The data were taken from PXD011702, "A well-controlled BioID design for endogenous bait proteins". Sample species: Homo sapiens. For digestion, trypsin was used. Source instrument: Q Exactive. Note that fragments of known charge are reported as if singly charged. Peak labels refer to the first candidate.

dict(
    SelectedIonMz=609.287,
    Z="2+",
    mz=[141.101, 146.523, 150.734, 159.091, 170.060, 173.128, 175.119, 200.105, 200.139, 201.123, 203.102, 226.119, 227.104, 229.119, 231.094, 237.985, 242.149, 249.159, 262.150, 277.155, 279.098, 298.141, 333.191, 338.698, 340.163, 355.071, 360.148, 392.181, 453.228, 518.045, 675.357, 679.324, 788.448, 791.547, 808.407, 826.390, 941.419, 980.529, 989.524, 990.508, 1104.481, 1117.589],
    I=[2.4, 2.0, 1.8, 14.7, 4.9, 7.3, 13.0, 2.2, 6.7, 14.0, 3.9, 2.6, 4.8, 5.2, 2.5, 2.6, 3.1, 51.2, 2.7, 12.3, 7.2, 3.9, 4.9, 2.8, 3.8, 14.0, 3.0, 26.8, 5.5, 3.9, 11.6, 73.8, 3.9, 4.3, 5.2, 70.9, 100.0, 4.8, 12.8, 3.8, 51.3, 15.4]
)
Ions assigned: 175.119 y1 +R | 453.228 y3 +MF | 679.324 y5 +PE | 340.163 y5²⁺ | 826.390 y6 +F | 941.419 y7 +D | 1104.481 y8 +Y | 277.155 b2 +IY | 392.181 b3 +D | 249.159 a2 | 227.104 int PE | 279.098 int YD
Possible peptides:
1) IYDFPEMFR, probability 0.99
Intensity explained: 71%; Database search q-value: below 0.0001; Neutral mass: 1216.559 Da; Specificity: one end was not made by the enzyme